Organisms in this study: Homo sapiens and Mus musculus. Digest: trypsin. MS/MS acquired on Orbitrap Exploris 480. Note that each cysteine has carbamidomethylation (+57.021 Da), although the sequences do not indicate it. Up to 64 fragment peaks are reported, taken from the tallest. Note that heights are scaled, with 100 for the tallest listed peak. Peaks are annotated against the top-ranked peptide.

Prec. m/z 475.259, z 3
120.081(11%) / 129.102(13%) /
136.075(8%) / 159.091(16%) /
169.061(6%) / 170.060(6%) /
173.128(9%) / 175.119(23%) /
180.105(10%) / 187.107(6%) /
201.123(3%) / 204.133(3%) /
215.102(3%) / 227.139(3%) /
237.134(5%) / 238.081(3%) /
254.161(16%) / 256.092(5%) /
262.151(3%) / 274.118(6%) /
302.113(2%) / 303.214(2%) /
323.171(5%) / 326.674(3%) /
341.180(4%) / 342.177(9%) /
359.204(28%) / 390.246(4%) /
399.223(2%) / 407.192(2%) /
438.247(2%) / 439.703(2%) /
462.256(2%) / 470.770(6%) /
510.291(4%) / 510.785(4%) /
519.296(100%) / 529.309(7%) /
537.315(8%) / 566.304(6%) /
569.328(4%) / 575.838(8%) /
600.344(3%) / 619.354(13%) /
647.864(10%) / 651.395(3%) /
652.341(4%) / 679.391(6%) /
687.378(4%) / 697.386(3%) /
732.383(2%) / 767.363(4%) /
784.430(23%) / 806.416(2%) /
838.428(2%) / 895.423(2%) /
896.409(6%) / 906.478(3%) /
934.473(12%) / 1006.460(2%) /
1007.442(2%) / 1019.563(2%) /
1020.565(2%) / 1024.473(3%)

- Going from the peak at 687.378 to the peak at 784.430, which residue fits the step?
  Gap: 97.052 | Match: proline (P) | Residue mass: 97.053

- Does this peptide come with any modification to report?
  Nope.

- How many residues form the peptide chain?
  The peptide has 14 residues.

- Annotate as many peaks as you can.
  169.061 b2-H2O; 173.128 int. SL-CO; 175.119 y1; 180.105 y3++; 201.123 int. SL; 254.161 int. PR; 256.092 b3-H2O; 262.151 y2; 342.177 y3-NH3; 359.204 y3; 438.247 int. PRPS; 462.256 y9-NH3++; 470.770 y9++; 510.291 y10-H2O++; 510.785 y10-NH3++; 519.296 y10++; 529.309 y5; 566.304 int. PRPSAG; 575.838 y11++; 600.344 y6; 619.354 y12++; 647.864 y13++; 687.378 y7; 784.430 y8; 806.416 b8-H2O; 934.473 b10-H2O; 1020.565 y10-NH3

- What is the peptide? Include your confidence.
  - EGSLPRPSAGLPSR (prob. 99%)

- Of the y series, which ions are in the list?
  y1, y2, y3, y5, y6, y7, y8, y9, y10, y11, y12 and y13.

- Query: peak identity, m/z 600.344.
  That's y6 at m/z 600.344, in other words the last 6 residues (AGLPSR), charge 1+.

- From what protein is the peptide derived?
  Apoptosis-stimulating of p53 protein 1 (PPP1R13B, Q96KQ4, Homo sapiens), residues 484 to 497.

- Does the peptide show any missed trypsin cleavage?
  None were missed.